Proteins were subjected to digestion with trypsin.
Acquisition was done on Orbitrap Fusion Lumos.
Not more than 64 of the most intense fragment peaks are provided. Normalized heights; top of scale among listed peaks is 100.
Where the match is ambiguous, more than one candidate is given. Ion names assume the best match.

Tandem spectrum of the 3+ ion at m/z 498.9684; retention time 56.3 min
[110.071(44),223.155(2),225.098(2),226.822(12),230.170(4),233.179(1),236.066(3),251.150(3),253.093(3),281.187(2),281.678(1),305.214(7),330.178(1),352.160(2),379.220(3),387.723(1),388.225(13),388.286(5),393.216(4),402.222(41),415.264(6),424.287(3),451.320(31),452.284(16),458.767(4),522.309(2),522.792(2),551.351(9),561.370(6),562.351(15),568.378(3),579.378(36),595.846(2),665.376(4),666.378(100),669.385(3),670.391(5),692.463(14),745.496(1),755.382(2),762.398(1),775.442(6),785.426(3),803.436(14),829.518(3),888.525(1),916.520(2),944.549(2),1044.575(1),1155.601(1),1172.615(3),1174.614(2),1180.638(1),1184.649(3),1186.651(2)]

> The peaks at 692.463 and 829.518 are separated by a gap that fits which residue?
Taking the difference yields 137.055, in agreement with histidine (H), residue mass 137.059.

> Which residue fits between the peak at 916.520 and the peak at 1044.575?
Delta = 128.055; match: glutamine (Q) (residue mass 128.059).

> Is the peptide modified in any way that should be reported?
Yes, it carries a TMTpro tag on the N-terminus and a TMTpro tag on K7.

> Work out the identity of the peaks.
y1 +K(tmtpro)	451.32
y2 +Q	579.38
y3 +L	692.46
y4 +H	829.52
y4++	415.26
y5 +D	944.55
y6++ +V	522.31
b1 +(tmtpro)-F	452.28
b2 +V	551.35
b3 +D	666.38
b4 +H	803.44
b4++	402.22
b5 +L	916.52
b5++	458.77
b6 +Q	1044.58
b6++	522.79
y2-H2O	561.37
y2-NH3	562.35
y2-NH3++	281.68
b4-H2O	785.43
b4-H2O++	393.22
a1	424.29
a4	775.44
a5	888.53
internal HL-CO	223.16
internal DH-CO	225.10
internal HL	251.15
internal DH	253.09
internal VDH	352.16
immonium H	110.07
tag ion	305.21

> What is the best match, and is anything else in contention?
(tmtpro)-FVDHLQK(tmtpro) [very strong]

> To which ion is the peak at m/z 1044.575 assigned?
m/z 1044.575 is assigned as b6, that is, the first 6 residues (FVDHLQ), charge 1+.

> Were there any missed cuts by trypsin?
Missed cleavages: none.

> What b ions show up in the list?
b1, b2, b3, b4, b5 and b6.